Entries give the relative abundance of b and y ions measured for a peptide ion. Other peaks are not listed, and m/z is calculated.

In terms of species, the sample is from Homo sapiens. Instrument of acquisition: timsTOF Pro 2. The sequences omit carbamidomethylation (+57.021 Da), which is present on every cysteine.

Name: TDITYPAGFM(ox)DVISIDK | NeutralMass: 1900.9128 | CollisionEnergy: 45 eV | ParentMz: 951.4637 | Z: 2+
262.140 (51) [y2], 330.166 (45) [b3], 375.224 (32) [y3], 431.214 (66) [b4], 462.256 (100) [y4], 575.340 (56) [y5], 594.277 (58) [b5], 674.408 (34) [y6], 691.330 (31) [b6], 762.367 (39) [b7]
789.435 (42) [y7], 819.388 (27) [b8], 936.471 (39) [y8], 1083.539 (50) [y9], 1113.492 (13) [b10], 1140.561 (51) [y10], 1211.598 (55) [y11], 1228.519 (53) [b11], 1308.650 (30) [y12], 1440.672 (32) [b13]
1471.714 (29) [y13], 1572.761 (31) [y14]
END

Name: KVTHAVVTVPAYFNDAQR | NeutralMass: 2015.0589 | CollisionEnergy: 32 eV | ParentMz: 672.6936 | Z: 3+
418.753 (62) [b8²⁺], 457.212 (70) [y7²⁺], 466.277 (66) [b4], 468.287 (47) [b9²⁺], 489.242 (60) [y4], 516.814 (65) [b10²⁺], 541.257 (100) [y9²⁺], 552.332 (60) [b11²⁺], 590.791 (47) [y10²⁺], 603.284 (60) [y5]
633.864 (78) [b12²⁺], 636.383 (49) [b6], 735.451 (16) [b7], 750.353 (43) [y6], 836.499 (24) [b8], 844.431 (45) [y15²⁺], 913.416 (44) [y7], 935.567 (72) [b9], 984.453 (28) [y8], 1081.506 (66) [y9]
1103.657 (30) [b11], 1413.789 (15) [b13]
END

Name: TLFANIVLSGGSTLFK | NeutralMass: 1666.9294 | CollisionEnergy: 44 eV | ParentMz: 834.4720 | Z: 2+
294.181 (41) [y2], 362.207 (39) [b3], 407.265 (28) [y3], 433.245 (39) [b4], 547.287 (45) [b5], 595.345 (25) [y5], 660.372 (69) [b6], 709.388 (37) [y7], 759.440 (20) [b7], 796.420 (54) [y8]
872.524 (30) [b8], 909.504 (21) [y9], 959.556 (20) [b9], 1008.572 (100) [y10], 1121.656 (25) [y11], 1235.699 (36) [y12], 1306.737 (45) [y13], 1453.805 (10) [y14]
END

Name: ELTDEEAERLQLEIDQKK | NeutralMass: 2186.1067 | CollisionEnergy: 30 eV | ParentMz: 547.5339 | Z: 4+
459.209 (42) [b4], 518.293 (76) [y4], 537.241 (91) [b9²⁺], 631.377 (47) [y5], 635.878 (53) [y10²⁺], 700.399 (100) [y11²⁺], 735.917 (57) [y12²⁺], 760.420 (28) [y6], 800.439 (81) [y13²⁺], 864.960 (55) [y14²⁺]
873.504 (50) [y7], 922.473 (47) [y15²⁺], 1001.563 (37) [y8], 1186.559 (37) [b10]
END